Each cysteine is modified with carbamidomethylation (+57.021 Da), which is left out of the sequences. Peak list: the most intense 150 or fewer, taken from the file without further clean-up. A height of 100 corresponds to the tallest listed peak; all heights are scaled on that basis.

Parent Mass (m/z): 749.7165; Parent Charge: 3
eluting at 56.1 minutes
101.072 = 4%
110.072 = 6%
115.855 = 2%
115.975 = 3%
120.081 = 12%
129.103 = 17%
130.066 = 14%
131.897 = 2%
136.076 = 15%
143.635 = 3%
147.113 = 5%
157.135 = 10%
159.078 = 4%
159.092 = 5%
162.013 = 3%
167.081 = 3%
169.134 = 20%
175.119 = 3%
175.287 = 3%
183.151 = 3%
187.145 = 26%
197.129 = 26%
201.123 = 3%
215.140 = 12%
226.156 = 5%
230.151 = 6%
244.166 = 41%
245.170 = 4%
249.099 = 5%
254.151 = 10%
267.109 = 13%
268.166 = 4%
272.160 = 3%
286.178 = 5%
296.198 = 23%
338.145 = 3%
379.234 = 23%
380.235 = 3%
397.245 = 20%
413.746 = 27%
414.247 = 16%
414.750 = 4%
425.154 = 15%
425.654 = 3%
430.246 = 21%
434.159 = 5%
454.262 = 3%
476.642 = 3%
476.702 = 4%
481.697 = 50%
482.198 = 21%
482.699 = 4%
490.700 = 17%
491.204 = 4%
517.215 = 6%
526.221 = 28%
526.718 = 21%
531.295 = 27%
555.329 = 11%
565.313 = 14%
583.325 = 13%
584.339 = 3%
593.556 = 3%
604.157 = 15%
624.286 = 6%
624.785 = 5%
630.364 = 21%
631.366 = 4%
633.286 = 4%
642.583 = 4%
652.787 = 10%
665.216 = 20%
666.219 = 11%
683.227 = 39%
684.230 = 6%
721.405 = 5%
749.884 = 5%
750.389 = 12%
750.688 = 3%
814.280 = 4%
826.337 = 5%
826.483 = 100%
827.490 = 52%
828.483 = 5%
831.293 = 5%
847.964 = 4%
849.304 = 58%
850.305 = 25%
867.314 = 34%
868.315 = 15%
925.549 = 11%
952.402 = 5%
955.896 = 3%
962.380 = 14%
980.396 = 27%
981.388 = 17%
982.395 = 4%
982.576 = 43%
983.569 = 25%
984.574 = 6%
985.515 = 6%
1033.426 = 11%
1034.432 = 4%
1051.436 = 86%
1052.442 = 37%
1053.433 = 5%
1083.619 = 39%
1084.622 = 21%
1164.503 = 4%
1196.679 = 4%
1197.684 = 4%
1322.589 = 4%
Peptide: EHADDDPSLAITGVPVVTWPK [confident, 99%]
Chemical formula: C101H155N25O33
Taxon: Homo sapiens
Neutral mass: 2246.128 Da
Interpreted peaks:
147.113 → y1
244.166 → y2
430.246 → y3
531.295 → y4
630.364 → y5
826.483 → y7
413.746 → y7^2
925.549 → y8
982.576 → y9
1083.619 → y10
267.109 → b2
338.145 → b3
683.227 → b6
867.314 → b8
434.159 → b8^2
980.396 → b9
490.700 → b9^2
1051.436 → b10
526.221 → b10^2
633.286 → b12^2
1322.589 → b13
129.103 → y1-H2O
226.156 → y2-H2O
249.099 → b2-H2O
665.216 → b6-H2O
849.304 → b8-H2O
425.154 → b8-H2O^2
962.380 → b9-H2O
481.697 → b9-H2O^2
1033.426 → b10-H2O
517.215 → b10-H2O^2
624.286 → b12-H2O^2
652.787 → b13-H2O^2
952.402 → a9
159.078 → internal TG
169.134 → internal VP-CO
187.145 → internal IT-CO
197.129 → internal VP
201.123 → internal SL
215.140 → internal IT
254.151 → internal GVP
268.166 → internal AIT-H2O
272.160 → internal SLA
286.178 → internal AIT
296.198 → internal VPV
397.245 → internal PVVT
583.325 → internal PVVTW
110.072 → H immonium
159.092 → W immonium
245.170 → y2 iso1
414.247 → y7^2 iso1
414.750 → y7^2 iso2
425.654 → b8-H2O^2 iso1
482.198 → b9-H2O^2 iso1
482.699 → b9-H2O^2 iso2
491.204 → b9^2 iso1
526.718 → b10^2 iso1
624.785 → b12-H2O^2 iso1
631.366 → y5 iso1
666.219 → b6-H2O iso1
684.230 → b6 iso1
827.490 → y7 iso1
850.305 → b8-H2O iso1
868.315 → b8 iso1
1034.432 → b10-H2O iso1
1052.442 → b10 iso1
1084.622 → y10 iso1

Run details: The sample was obtained from Homo sapiens. Digested with trypsin. Note that the data were acquired on Q Exactive with HCD fragmentation.